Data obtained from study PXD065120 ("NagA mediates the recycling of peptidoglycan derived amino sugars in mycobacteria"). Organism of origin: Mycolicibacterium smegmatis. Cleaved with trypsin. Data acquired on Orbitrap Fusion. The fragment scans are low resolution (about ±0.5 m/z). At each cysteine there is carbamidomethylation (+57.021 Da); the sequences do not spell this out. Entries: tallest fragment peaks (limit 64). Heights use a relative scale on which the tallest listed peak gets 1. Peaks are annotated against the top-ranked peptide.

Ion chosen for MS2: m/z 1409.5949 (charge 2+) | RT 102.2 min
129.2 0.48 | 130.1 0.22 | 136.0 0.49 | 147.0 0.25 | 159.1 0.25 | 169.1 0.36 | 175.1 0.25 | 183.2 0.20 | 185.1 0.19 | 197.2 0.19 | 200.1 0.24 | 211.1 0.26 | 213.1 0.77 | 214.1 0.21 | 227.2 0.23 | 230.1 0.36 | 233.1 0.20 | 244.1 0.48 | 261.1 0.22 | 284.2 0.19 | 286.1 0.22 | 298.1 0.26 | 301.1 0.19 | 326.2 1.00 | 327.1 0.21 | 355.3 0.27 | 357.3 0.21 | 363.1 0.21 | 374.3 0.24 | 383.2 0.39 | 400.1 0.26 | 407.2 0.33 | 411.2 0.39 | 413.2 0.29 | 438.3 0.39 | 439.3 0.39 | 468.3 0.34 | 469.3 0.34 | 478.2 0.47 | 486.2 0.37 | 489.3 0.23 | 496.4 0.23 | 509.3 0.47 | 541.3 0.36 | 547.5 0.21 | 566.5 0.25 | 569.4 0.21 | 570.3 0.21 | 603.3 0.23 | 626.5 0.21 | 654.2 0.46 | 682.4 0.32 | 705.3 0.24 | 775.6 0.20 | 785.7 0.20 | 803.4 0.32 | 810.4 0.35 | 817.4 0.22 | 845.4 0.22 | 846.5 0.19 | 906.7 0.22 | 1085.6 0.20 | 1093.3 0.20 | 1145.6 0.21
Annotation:
y1-18	129.2
imm Y	136.0
y1	147.0
imm W	159.1
a2	183.2
y2-18	200.1
b2	211.1
b3	326.2
y3-18	363.1
a4	411.2
y4	438.3
b4	439.3
a5	468.3
b5	496.4
y5	509.3
b6	682.4
y7	810.4
y14^2+ or a7	817.4
b7	845.4
Leading candidate: LPDIGWYAPDGSEM(+15.99)TDEDWDAGYAK (90%)
Modified residues: oxidation on M14
Precursor mass error: +0.0 ppm
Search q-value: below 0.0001
Species: Mycolicibacterium smegmatis
Order not fixed by the main ion series: L1-P2, A8-D18, W19-D20, G22-A24